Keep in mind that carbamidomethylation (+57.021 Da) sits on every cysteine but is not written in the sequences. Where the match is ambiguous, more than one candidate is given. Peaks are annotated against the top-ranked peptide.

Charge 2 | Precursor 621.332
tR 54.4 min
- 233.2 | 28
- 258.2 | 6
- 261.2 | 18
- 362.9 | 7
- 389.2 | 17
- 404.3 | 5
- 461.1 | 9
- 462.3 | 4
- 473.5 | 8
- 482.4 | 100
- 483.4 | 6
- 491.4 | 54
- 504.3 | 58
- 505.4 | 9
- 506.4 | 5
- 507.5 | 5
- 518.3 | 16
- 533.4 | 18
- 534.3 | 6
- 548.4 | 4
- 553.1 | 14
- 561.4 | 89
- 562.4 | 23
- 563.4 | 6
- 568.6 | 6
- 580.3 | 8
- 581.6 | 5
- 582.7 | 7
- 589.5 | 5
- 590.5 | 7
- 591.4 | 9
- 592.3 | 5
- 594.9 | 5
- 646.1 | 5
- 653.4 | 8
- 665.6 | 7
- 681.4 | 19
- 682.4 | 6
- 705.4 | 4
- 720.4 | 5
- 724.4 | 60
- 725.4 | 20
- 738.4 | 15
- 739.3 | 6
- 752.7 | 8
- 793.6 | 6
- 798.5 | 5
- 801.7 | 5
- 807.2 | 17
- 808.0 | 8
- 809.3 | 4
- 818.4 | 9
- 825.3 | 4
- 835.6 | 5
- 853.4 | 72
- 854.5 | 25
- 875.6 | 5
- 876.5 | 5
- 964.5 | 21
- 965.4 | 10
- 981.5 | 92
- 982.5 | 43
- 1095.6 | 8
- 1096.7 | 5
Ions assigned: 504.3 y4+ | 561.4 y5+ | 724.4 y6+ | 362.9 y6++ | 853.4 y7+ | 981.5 y8+ | 491.4 y8++ | 261.2 b2+ | 389.2 b3+ | 518.3 b4+ | 681.4 b5+ | 738.4 b6+ | 1095.6 b9+ | 482.4 y8-H2O++ | 720.4 b6-H2O+ | 818.4 b7-NH3+ | 233.2 a2+ | 964.5 b8-H2O+ or y8-NH3+ | 505.4 y4+ 13C | 562.4 y5+ 13C | 682.4 b5+ 13C | 725.4 y6+ 13C | 739.3 b6+ 13C | 854.5 y7+ 13C | 1096.7 b9+ 13C
Likeliest peptide: FIQEYGPFLK
Confidence in the match: 0.99
Alternatives: none
Modified residues: none
Chemical formula: C62H88N12O15
Monoisotopic mass: 1240.6492 Da
Backbone bonds with an ion: 6 of 9
Species: Trypanosoma cruzi
Measured neutral mass: 1240.649 Da

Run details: The sample originates from Trypanosoma cruzi Dm28c. Recorded for this sample: strain: Dm28c; genotype: wild type. The proteins underwent trypsin digestion. The mass spectrometer used for acquisition was LTQ Orbitrap XL ETD. Fragment m/z values are accurate only to about 0.5.